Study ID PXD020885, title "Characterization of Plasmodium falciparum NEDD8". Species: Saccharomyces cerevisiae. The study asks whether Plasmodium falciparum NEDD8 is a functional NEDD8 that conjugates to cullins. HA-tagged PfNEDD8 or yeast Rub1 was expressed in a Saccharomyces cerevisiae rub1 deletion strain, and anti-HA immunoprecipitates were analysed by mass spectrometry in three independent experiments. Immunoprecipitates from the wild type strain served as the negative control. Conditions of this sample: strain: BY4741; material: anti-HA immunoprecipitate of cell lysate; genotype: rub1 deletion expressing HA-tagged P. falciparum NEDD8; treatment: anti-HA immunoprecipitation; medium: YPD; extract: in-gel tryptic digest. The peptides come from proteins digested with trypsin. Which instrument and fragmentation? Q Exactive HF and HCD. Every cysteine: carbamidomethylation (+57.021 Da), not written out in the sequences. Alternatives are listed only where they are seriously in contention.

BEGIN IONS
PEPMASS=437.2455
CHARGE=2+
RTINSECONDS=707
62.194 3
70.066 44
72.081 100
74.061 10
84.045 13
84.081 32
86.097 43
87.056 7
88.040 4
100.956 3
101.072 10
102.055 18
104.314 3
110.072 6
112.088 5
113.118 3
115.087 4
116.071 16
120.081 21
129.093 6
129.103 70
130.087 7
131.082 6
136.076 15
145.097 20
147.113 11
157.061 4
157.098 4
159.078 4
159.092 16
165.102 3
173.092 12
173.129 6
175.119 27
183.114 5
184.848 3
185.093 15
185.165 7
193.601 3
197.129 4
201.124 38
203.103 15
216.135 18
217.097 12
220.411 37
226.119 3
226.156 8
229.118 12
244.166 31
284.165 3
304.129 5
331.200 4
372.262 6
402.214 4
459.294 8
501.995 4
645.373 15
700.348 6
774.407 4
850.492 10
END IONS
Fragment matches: 147.113 (y1 +K); 244.166 (y2 +P); 372.262 (y3 +K); 459.294 (y4 +S); 645.373 (y5 +W); 229.118 (b2 +VE); 129.103 (y1-18); 130.087 (y1-17); 226.156 (y2-18); 201.124 (a2); 402.214 (int WSK); 70.066 (immonium P); 72.081 (immonium V); 84.045 (immonium E-18); 84.081 (immonium K-17); 102.055 (immonium E); 159.092 (immonium W)
Peptide matches:
- VEWSKPK	firm
Modifications: none
Precursor error: +1.0 ppm
Bonds covered: 5 of 6
Neutral mass: 872.476 Da